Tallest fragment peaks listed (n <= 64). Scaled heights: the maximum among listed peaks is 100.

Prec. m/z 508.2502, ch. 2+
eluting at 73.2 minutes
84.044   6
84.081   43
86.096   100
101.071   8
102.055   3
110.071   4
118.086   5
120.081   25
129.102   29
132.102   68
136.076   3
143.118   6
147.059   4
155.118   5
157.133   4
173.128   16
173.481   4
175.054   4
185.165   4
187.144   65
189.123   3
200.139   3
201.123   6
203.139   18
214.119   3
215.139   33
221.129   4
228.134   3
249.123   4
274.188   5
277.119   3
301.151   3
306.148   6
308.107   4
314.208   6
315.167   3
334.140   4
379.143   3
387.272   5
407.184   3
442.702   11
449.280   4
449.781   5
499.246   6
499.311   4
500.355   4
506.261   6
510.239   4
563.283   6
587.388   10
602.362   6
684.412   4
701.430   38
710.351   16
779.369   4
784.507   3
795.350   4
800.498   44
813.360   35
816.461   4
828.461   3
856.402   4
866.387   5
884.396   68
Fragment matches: Imm-E-H2O (84.04), Imm-K-NH3 (84.08), Imm-L/I (86.10), Imm-E (102.06), Imm-F (120.08), y1 (132.10), internal-CA-CO (147.06), internal-CA (175.05), y2 (203.14), internal-TF-CO (221.13), internal-TF (249.12), internal-FE (277.12), y3 (306.15), internal-GFC (308.11), internal-FEG (334.14), internal-GFCA (379.14), b7++ (407.18), b8++ (442.70), prec-H2O++ (499.25), b4 (506.26), y5 (510.24), b5 (563.28), b6 (710.35), b7-H2O (795.35), b7 (813.36), a8 (856.40), b8-H2O (866.39), b8 (884.40)
Shortlist: {"KTFEGFCAL": "99%"}
Formula: C47H70N10O13S | Monoisotopic mass: 1014.4845 Da | Precursor error: +1.4 ppm | Protein match: Ankyrin repeat and SOCS box protein 3 (ASB3, Q9Y575) | Species: Homo sapiens | Observed mass: 1014.486 Da | Order taken from the database: K1-E4
Probably mixed in: TLVNSLIRV/2 at m/z 507.82, with y1 (118.09), b2 (215.14), y2 (274.19), b3 (314.21), y3 (387.27), y4 (500.36), y5 (587.39), y6 (701.43), y7 (800.50)

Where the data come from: The material is from Homo sapiens. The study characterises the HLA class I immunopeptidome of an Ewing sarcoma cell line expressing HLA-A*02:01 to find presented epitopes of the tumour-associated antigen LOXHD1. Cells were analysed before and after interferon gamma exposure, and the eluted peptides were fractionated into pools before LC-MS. The sample: run type: fraction series; strain: SK-N-MC expressing HLA-A*02:01; material: cells; health: Ewing sarcoma; treatment: interferon gamma; dose: 100 IU/mL; time: 24 h; extract: HLA class I peptides (bb7.2 immunoprecipitation); fraction: 7. The workflow contained no protease digestion step. Instrument: Orbitrap Fusion (fragmentation by HCD).